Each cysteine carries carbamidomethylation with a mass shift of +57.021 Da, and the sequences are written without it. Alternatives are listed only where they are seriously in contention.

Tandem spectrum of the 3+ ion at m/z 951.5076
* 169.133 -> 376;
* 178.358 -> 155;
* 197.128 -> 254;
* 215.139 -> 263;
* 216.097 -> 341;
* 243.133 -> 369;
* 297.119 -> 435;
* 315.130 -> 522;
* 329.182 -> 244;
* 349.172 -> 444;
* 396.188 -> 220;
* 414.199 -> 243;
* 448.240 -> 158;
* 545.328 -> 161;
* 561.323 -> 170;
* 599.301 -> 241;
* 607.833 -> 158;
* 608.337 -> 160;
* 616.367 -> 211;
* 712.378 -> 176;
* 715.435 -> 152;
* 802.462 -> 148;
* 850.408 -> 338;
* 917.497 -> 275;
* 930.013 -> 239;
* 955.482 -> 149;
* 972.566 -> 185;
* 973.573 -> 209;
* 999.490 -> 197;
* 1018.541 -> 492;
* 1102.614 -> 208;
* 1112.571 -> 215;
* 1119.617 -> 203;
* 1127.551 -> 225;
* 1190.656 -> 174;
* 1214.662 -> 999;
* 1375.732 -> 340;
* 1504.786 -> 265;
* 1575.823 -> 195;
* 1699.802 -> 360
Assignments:
m/z 545.328: y5
m/z 616.367: y6 +A
m/z 715.435: y7 +V
m/z 917.497: y9 +SD
m/z 1018.541: y10 +T
m/z 1214.662: y12 +PV
m/z 607.833: y12(2+)
m/z 315.130: b3 +EGQ
m/z 414.199: b4 +V
m/z 297.119: b3-H2O
m/z 396.188: b4-H2O
m/z 599.301: int(PVTSDV)
m/z 608.337: y12(2+) M+1
Sequences that fit: {"EGQVIGYLHQLGTELPVTSDVAGEVLK": "90%"}
Mass error: +1.5 ppm
Share of listed intensity explained: 39%
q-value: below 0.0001
Precursor neutral mass: 2851.501 Da
Residues whose order the peaks leave open: E1-Q3, I5-L15, P16-V17, S19-D20, G23-K27

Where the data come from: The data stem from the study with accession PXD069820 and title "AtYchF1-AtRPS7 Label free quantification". The biological material was derived from Arabidopsis thaliana. The sample was digested using trypsin. Instrument: Orbitrap Fusion Lumos; fragmentation: HCD.